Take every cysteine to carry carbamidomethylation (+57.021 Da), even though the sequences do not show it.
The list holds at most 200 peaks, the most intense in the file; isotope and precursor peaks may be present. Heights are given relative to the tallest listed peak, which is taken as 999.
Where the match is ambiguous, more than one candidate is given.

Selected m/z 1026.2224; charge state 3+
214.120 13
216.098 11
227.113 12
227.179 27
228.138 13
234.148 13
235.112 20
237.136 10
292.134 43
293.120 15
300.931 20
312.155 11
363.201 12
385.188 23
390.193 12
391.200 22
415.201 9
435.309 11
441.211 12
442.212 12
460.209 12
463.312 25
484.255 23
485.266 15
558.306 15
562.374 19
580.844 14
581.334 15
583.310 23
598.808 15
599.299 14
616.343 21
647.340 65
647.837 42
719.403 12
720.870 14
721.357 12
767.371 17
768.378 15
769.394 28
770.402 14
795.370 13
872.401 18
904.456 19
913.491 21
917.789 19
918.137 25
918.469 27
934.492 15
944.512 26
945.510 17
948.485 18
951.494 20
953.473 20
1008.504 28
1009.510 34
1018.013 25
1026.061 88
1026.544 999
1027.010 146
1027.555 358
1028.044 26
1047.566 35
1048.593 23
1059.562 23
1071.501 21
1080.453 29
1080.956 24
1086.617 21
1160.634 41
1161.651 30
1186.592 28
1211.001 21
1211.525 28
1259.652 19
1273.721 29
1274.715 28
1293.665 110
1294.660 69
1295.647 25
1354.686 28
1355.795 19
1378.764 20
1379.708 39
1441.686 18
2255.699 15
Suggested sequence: LLVHVDQELLIYEAFPHDSQLGQGNLK
ID confidence: 90%
Modified residues: none
Molecular formula: C140H218N36O42
Theoretical neutral mass: 3075.6029 Da
Share of listed intensity explained: 16%
Backbone bonds with an ion: 13 of 26
Protein match: Cleavage and polyadenylation specificity factor subunit 1 (CPSF1, Q10570)
Species: Homo sapiens
Termini: one end was not made by the enzyme
Stretches of unproven order: V3-H4, D6-E8, I11-A14, S19-L21, Q23-K27
Peaks accounted for:
ion	m/z
b2	227.179
a4	435.309
b4	463.312
b5	562.374
b10^2+	580.844
y11^2+	598.808
y6	616.343
y12^2+	647.340
y12^2+ iso1	647.837
y13^2+	720.870
b8	934.492
y9	944.512
y9 iso1	945.510
b9	1047.566
y10	1059.562
b22^2+	1259.652
y12	1293.665
y12 iso1	1294.660

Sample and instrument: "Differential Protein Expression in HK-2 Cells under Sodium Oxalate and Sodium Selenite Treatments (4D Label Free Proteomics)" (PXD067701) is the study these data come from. This sample is of Homo sapiens origin. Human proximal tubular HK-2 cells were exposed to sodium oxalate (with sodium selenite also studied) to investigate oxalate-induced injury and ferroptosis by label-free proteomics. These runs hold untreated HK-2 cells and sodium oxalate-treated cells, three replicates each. Conditions of this sample: strain: HK-2; material: cells. Enzyme used for proteolysis: trypsin. Data were collected with HCD fragmentation on Q Exactive.